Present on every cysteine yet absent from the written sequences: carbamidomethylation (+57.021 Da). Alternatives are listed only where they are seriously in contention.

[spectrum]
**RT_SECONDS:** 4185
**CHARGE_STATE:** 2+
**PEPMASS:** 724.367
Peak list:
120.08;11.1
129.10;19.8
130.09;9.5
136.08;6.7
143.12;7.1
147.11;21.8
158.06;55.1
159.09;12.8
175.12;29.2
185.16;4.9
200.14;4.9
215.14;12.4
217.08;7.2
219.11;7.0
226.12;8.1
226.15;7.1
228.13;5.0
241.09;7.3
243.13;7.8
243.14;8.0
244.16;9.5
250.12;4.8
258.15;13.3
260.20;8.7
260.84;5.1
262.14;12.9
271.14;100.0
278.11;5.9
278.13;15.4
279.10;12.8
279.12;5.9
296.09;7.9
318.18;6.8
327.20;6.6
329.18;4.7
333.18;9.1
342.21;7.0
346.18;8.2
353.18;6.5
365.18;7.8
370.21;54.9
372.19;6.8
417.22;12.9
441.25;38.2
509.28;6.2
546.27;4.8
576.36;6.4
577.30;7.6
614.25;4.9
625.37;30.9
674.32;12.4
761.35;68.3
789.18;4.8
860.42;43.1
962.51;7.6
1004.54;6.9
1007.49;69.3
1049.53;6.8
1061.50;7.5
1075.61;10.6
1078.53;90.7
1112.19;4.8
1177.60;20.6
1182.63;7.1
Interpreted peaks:
| m/z | ion |
|---|---|
| 271.14 | b(2) |
| 1078.53 | y(10) |
| 1007.49 | y(9) |
| 761.35 | y(7) |
| 158.06 | b(1) |
| 370.21 | b(3) |
| 860.42 | y(8) |
| 441.25 | b(4) |
| 175.12 | y(1) |
| 1177.60 | y(11) |
| 417.22 | y(4) |
| 674.32 | y(6) |
| 120.08 | F immonium |
| 346.18 | y(3) |
| 243.14 | a(2) |
| 1061.50 | y(10)-NH3 |
| 342.21 | a(3) |
| 219.11 | int. AF |
| 318.18 | int. VAF |
| 353.18 | b(3)-NH3 |
| 546.27 | y(5) |
Call: [+43.0058]-NLVAFVSQEAGNR
Assignment confidence: confident, 99%
Also possible: none found
Chemical formula: C61H98N20O21
Theoretical neutral mass: 1446.7215 Da
Share of listed intensity explained: 63%
Backbone bonds with an ion: 11 of 12
From protein: Proteasome assembly chaperone 3 (PSMG3, Q9BT73)
Organism: Homo sapiens

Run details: The sample is from Homo sapiens. The sample: clinical group: histologically normal; time: adult; material: CD4+ T cells; extract: basic reversed-phase peptide fractionation; method: basic reversed-phase fractionation, LTQ Orbitrap Elite; fraction: 21. Proteolysis was carried out with trypsin. Fragmentation method: HCD.